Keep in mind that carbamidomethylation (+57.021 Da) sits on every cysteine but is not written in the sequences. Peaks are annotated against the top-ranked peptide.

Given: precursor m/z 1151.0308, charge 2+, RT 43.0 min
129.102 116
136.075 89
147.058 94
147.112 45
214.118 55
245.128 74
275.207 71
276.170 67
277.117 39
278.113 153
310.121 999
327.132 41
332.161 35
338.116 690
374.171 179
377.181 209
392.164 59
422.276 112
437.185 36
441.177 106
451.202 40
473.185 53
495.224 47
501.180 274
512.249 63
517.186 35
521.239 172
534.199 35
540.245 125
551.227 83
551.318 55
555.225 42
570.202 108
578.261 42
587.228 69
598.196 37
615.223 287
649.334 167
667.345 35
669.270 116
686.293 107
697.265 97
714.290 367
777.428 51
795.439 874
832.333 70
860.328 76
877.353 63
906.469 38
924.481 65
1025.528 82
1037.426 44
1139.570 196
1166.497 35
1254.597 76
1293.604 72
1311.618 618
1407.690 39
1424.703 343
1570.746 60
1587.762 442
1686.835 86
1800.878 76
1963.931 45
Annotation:
y1: 147.112
y2: 275.207
y3: 422.276
y4: 551.318
y6: 795.439
y7: 924.481
y8: 1025.528
y9: 1139.570
y10: 1254.597
y11: 1311.618
y12: 1424.703
y13: 1587.762
y14: 1686.835
y15: 1800.878
y16: 1963.931
b2: 338.116
b3: 501.180
b4: 615.223
b5: 714.290
b6: 877.353
y1-H2O: 129.102
y6-H2O: 777.428
y7-H2O: 906.469
y11-H2O: 1293.604
y13-NH3: 1570.746
b4-NH3: 598.196
b5-NH3: 697.265
b6-NH3: 860.328
a1: 147.058
a2: 310.121
a3: 473.185
a4: 587.228
a5: 686.293
int NV: 214.118
int PF: 245.128
int FK: 276.170
int FE: 277.117
int YN: 278.113
int YY: 327.132
int EPF: 374.171
int YNV: 377.181
int YYN: 441.177
int PFEF: 521.239
int YYNV: 540.245
int PFEFK: 649.334
Imm-Y: 136.075
ID: [Carbamyl]-MYYNVYIGDNTEPFEFKK
Est. probability: 75%
Alternative assignments: another sequence or form (prob. 25%)

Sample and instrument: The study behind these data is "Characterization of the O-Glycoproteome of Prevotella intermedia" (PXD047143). The sample comes from Prevotella intermedia ATCC 25611 = DSM 20706. Conditions of this sample: strain: ATCC 25611. Digestion was done with trypsin. Data were collected on Orbitrap Fusion Lumos.